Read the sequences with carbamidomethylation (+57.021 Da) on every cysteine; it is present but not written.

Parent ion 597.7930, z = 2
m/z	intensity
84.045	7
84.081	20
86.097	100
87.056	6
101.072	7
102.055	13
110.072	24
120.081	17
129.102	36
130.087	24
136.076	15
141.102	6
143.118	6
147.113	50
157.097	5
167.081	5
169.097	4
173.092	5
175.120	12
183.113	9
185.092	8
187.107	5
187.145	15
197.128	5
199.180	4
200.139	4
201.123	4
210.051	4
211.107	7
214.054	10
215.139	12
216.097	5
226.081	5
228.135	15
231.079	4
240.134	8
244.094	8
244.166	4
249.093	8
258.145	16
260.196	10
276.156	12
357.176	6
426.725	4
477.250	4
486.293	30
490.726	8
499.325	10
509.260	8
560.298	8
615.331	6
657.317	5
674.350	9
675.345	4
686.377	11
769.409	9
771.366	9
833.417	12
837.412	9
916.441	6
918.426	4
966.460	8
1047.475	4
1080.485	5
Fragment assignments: imm E-18 (84.045); imm K-17 (84.081); imm L/I (86.097); imm E (102.055); y1-18 (129.102); y1-17 (130.087); y1 (147.113); a2 (187.145); b2-18 (197.128); b2 (215.139); y2-18 (258.145); y2 (276.156); y4 (486.293); y8^2 (490.726); y5 (615.331); y6 (686.377); y7-64 (769.409); y7 (833.417); y8-64 (916.441)
Best match: ITM(ox)M(ox)AEPLEK
Conf.: high
Mods: oxidation on M3 and oxidation on M4
Chemical formula: C50H87N11O18S2
Calculated mass: 1193.5672 Da
Mass error: +3.6 ppm
Explained intensity: 54%
Bonds covered: 7 of 9
Observed mass: 1193.571 Da

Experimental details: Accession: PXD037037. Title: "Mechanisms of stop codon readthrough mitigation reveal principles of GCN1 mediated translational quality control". Species in the dataset: Caenorhabditis elegans and Homo sapiens. The protease here was trypsin. Spectra were recorded on Q Exactive HF using HCD fragmentation.